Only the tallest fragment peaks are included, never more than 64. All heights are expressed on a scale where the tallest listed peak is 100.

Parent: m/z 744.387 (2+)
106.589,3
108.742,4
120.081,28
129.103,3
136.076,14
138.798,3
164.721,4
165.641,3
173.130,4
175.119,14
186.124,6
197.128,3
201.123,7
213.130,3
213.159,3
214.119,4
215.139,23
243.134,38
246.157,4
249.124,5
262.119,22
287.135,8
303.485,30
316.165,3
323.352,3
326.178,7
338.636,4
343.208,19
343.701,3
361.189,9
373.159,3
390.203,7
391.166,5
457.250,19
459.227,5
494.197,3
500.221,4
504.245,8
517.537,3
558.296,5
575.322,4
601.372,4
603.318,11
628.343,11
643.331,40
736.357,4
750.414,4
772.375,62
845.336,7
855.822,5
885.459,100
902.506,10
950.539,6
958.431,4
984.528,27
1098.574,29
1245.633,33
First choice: LEFNVLEWNPAR
Probability: 99%
PTMs: none
Explained intensity: 73%
Backbone bonds with an ion: 10 of 11
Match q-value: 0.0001
Protein match: SD26038p (Sat, Q8MRT7)
Location: 124-135
Protein's organism: Drosophila melanogaster
Measured neutral mass: 1486.759 Da
Residues the ladder does not order: L1-E2
Ion assignments: 175.119 (y1+ +R) | 246.157 (y2+ +A) | 343.208 (y3+ +P) | 457.250 (y4+ +N) | 643.331 (y5+ +W) | 772.375 (y6+ +E) | 885.459 (y7+ +L) | 984.528 (y8+ +V) | 1098.574 (y9+ +N) | 1245.633 (y10+ +F) | 243.134 (b2+ +LE) | 390.203 (b3+ +F) | 504.245 (b4+ +N) | 603.318 (b5+ +V) | 326.178 (y3-NH3+) | 215.139 (a2+) | 575.322 (a5+) | 186.124 (internal-NV-CO) | 213.159 (internal-VL) | 214.119 (internal-NV) | 262.119 (internal-FN) | 361.189 (internal-FNV) | 120.081 (immonium F)

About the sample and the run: Organism(s): Drosophila melanogaster. Sample details: material: cultured cells; medium: Schneider's Drosophila medium; time: 48 h. enzyme=trypsin. Mass spectrometer: Q Exactive HF. Fragmentation method: HCD.